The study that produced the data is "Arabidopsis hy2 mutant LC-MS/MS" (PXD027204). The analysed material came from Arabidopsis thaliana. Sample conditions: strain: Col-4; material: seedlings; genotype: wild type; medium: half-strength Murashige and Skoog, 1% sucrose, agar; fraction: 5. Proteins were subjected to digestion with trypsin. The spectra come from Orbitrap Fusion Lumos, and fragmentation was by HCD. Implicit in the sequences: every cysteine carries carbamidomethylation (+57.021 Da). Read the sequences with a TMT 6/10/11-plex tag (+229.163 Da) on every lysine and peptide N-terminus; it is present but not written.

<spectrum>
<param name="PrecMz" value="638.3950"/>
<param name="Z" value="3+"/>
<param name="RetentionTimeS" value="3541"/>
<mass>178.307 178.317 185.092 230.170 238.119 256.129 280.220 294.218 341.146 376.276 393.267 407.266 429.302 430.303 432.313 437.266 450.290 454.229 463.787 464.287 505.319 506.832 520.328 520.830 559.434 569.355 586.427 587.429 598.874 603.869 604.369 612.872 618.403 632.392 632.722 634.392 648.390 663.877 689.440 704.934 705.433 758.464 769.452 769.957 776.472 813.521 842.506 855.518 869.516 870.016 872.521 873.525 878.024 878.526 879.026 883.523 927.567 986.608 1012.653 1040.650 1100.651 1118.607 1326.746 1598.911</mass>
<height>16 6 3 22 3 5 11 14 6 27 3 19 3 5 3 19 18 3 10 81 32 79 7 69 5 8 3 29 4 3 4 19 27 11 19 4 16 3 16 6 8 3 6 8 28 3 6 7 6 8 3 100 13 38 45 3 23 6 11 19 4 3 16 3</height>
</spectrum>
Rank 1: KPENLPSALEK (0.99)
Modifications: only the fixed ones; Explained intensity: 70%; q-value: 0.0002; Precursor neutral mass: 1912.163 Da
Peak labels: y(1) (376.28), y(2) (505.32), y(3) (618.40), y(4) (689.44), y(5) (776.47), y(6) (873.53), y(6) 2+ (437.27), y(7) (986.61), y(8) (1100.65), y(10) (1326.75), y(10) 2+ (663.88), b(1) (587.43), b(1) 2+ (294.22), b(3) (813.52), b(3) 2+ (407.27), b(4) (927.57), b(4) 2+ (464.29), b(5) (1040.65), b(5) 2+ (520.83), b(6) 2+ (569.36), b(7) 2+ (612.87), b(8) 2+ (648.39), b(9) 2+ (704.93), b(10) 2+ (769.45), y(5)-H2O (758.46), y(6)-H2O (855.52), b(7)-H2O 2+ (603.87), a(1) (559.43), a(5) (1012.65), precursor-H2O 3+ (632.39), precursor-NH3 3+ (632.72), int. PS (185.09), int. PSA-H2O (238.12), int. PSA (256.13), int. PEN (341.15), int. PENL (454.23), intact tag (230.17), b(9) 2+ 13C (705.43), b(10) 2+ 13C (769.96)